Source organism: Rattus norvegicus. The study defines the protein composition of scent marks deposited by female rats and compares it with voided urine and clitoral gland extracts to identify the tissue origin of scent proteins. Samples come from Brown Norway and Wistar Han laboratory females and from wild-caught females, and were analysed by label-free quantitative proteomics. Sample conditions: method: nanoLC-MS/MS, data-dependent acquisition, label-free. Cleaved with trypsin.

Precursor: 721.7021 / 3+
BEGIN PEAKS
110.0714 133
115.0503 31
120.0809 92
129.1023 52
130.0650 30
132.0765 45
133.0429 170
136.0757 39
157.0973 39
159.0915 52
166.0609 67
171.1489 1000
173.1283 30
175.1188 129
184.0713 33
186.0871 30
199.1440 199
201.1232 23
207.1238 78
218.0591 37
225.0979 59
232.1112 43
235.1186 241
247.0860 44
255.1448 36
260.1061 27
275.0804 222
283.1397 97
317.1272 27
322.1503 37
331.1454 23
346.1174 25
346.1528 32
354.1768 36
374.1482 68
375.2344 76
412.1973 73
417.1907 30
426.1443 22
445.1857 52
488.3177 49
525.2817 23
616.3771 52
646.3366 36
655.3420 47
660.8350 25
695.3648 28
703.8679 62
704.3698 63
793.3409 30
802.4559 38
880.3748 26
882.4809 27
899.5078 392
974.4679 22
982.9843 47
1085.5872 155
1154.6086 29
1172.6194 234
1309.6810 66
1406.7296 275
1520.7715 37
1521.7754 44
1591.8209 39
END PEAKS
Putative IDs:
  VVGGC(cam)VANPHSWPWQISLR	confident, 99%
PTMs: carbamidomethylation on C5; Bonds covered: 13 of 18; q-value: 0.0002; Precursor neutral mass: 2162.084 Da
Explained peaks:
BEGIN PEAKS
110.0714 133 (H immonium)
115.0503 31 (internal GG)
120.0809 92 (unknown)
129.1023 52 (internal VG-CO)
130.0650 30 (unknown)
132.0765 45 (unknown)
133.0429 170 (C(cam) immonium)
136.0757 39 (unknown)
157.0973 39 (internal VG)
159.0915 52 (W immonium)
166.0609 67 (unknown)
171.1489 1000 (a2)
173.1283 30 (internal IS-CO)
175.1188 129 (y1)
184.0713 33 (unknown)
186.0871 30 (internal AN)
199.1440 199 (b2)
201.1232 23 (internal IS)
207.1238 78 (internal PH-CO)
218.0591 37 (internal GC(cam))
225.0979 59 (internal HS)
232.1112 43 (internal C(cam)V-CO)
235.1186 241 (internal PH)
247.0860 44 (unknown)
255.1448 36 (unknown)
260.1061 27 (internal C(cam)V)
275.0804 222 (internal GGC(cam))
283.1397 97 (internal ANP)
317.1272 27 (internal GC(cam)V)
322.1503 37 (internal PHS)
331.1454 23 (internal C(cam)VA)
346.1174 25 (unknown)
346.1528 32 (unknown)
354.1768 36 (unknown)
374.1482 68 (internal VGGC(cam))
375.2344 76 (y3)
412.1973 73 (internal PWQ)
417.1907 30 (unknown)
426.1443 22 (unknown)
445.1857 52 (internal C(cam)VAN)
488.3177 49 (y4)
525.2817 23 (internal PWQI)
616.3771 52 (y5)
646.3366 36 (y10-H2O^2)
655.3420 47 (y10^2)
660.8350 25 (unknown)
695.3648 28 (unknown)
703.8679 62 (y11^2)
704.3698 63 (y11^2 M+1)
793.3409 30 (unknown)
802.4559 38 (y6)
880.3748 26 (unknown)
882.4809 27 (y7-NH3)
899.5078 392 (y7)
974.4679 22 (unknown)
982.9843 47 (y17^2)
1085.5872 155 (y8)
1154.6086 29 (y9-H2O)
1172.6194 234 (y9)
1309.6810 66 (y10)
1406.7296 275 (y11)
1520.7715 37 (y12)
1521.7754 44 (y12 M+1)
1591.8209 39 (y13)
END PEAKS